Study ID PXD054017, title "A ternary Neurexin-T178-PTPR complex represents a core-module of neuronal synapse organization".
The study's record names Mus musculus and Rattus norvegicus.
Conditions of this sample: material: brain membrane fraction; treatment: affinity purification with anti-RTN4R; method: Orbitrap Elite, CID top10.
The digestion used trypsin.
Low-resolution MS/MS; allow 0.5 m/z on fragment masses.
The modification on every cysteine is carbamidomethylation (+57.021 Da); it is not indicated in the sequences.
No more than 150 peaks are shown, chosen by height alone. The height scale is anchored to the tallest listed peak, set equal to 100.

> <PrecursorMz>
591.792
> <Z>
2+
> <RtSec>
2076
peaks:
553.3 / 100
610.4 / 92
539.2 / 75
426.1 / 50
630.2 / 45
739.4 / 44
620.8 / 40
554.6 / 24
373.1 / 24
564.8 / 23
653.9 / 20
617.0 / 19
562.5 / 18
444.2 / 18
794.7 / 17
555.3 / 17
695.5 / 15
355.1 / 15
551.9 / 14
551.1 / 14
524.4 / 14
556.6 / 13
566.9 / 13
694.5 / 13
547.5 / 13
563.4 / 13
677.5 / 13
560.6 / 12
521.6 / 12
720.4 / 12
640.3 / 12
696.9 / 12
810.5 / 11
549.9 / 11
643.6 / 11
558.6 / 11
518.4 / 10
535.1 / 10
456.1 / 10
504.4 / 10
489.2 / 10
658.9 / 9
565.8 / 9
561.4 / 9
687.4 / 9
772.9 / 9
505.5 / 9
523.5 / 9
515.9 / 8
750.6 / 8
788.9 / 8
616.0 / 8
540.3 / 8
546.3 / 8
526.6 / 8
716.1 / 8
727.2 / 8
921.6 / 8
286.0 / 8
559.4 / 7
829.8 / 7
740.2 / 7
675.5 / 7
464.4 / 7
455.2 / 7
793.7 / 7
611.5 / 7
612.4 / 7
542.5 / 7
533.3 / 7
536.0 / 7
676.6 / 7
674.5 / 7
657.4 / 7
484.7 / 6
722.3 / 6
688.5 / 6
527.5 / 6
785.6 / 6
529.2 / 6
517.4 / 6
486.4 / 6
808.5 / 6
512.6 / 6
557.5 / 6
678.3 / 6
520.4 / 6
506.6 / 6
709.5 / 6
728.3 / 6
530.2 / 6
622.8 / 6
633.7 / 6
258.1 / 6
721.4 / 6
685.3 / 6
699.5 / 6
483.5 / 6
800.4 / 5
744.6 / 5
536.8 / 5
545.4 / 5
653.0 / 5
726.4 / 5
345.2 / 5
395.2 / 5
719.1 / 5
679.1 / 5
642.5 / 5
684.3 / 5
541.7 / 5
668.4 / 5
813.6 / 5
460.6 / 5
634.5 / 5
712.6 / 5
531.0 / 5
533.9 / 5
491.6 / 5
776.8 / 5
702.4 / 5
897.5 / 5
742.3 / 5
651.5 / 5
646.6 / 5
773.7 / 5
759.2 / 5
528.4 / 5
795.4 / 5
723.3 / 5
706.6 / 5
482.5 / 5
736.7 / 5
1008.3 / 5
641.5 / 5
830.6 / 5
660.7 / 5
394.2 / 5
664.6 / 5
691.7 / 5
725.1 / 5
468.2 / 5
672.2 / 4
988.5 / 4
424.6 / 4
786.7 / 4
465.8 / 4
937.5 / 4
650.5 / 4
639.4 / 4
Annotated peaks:
* 258.1 = a3
* 286.0 = b3
* 355.1 = b4-18
* 373.1 = b4
* 426.1 = b5-18
* 444.2 = b5
* 553.3 = y5
* 610.4 = y6
* 611.5 = y6 13C
* 630.2 = b7
* 727.2 = b8
* 739.4 = y7
* 810.5 = y8
* 897.5 = y9
Leading candidate: (fo)-GEASAEGPPLAR
ID confidence: moderate, 80%
Other possibilities: GEAS(fo)AEGPPLAR [very weak, 5%]; something else [very weak, 15%]
The fragments leave the site open.